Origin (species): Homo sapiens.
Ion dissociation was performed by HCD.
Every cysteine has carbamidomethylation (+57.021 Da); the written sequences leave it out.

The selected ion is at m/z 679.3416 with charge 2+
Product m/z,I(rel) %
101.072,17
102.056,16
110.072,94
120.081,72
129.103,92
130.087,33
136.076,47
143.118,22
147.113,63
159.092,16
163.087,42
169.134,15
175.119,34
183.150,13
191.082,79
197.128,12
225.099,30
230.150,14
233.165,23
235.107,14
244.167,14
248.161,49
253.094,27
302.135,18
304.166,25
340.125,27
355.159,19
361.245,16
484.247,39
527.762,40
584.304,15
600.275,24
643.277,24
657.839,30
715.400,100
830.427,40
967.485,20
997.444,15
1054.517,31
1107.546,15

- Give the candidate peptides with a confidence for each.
  [+43.0058]-FLSHDPEQLTK (confidence 0.99)

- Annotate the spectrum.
  101.072 imm. Q, 102.056 imm. E, 110.072 imm. H, 120.081 imm. F, 129.103 y1-H2O, 130.087 y1-NH3, 147.113 y1, 163.087 a1, 191.082 b1, 225.099 int SH, 230.150 y2-H2O, 248.161 y2, 253.094 int HD, 304.166 b2, 340.125 int SHD, 355.159 int PEQ, 361.245 y3, 484.247 y8²⁺, 527.762 y9²⁺, 584.304 y10²⁺, 715.400 y6, 830.427 y7, 967.485 y8, 997.444 b8, 1054.517 y9

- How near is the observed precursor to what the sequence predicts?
  The theoretical value, m/z 679.3410, yields a relative error of +0.9 ppm.

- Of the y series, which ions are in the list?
  y1, y2, y3, y6, y7, y8, y9 and y10.

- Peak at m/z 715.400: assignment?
  The peak at m/z 715.400 belongs to y6, i.e. the last 6 residues (PEQLTK), charge 1+.

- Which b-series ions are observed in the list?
  b1, b2 and b8.